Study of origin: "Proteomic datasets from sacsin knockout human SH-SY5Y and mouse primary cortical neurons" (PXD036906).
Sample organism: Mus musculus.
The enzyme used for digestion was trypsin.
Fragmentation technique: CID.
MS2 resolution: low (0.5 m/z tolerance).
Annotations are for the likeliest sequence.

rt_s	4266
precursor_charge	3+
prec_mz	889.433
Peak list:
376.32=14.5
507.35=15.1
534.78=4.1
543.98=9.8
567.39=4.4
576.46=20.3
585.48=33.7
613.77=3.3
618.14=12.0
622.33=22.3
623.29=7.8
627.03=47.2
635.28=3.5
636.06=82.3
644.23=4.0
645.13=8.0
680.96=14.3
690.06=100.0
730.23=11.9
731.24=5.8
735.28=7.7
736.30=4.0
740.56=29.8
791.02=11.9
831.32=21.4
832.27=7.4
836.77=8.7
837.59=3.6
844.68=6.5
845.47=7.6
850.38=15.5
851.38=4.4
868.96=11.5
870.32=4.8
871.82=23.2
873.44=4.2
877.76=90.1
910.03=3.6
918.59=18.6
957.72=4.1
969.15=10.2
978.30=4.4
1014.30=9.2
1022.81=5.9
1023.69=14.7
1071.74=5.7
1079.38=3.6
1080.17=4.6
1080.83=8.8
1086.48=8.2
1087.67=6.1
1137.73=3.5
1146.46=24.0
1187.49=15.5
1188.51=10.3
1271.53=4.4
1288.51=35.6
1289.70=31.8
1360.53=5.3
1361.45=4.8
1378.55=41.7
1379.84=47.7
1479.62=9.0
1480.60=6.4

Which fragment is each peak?
376.32 y1 +K[TMT6plex], 507.35 y2 +M, 622.33 y3 +D, 735.28 y4 +L, 850.38 y5 +D, 978.30 y6 +Q, 1079.38 y7 +T, 1378.55 y10 +PSD, 690.06 y10++, 1479.62 y11 +T, 740.56 y11++, 791.02 y12++ +T, 918.59 y15++ +GPT, 969.15 y16++ +T, 730.23 b4, 831.32 b5 +T, 1086.48 b8 +GPT, 1187.49 b9 +T, 1288.51 b10 +T, 1022.81 b17++, 1146.46 b19++ +DM, 680.96 y10-H2O++, 870.32 b6-H2O, 1271.53 b10-NH3, 636.06 b10-H2O++, 1080.83 b18++ or y18-H2O++, 623.29 y3 isotope, 736.30 y4 isotope, 832.27 b5 isotope, 851.38 y5 isotope, 1087.67 b8 isotope, 1188.51 b9 isotope, 1289.70 b10 isotope, 1480.60 y11 isotope

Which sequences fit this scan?
[TMT6plex]-EENQTGPTTTPSDTQDLDMK[TMT6plex] (confidence 0.99)

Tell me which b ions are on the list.
b4, b5, b8, b9, b10, b17 and b19.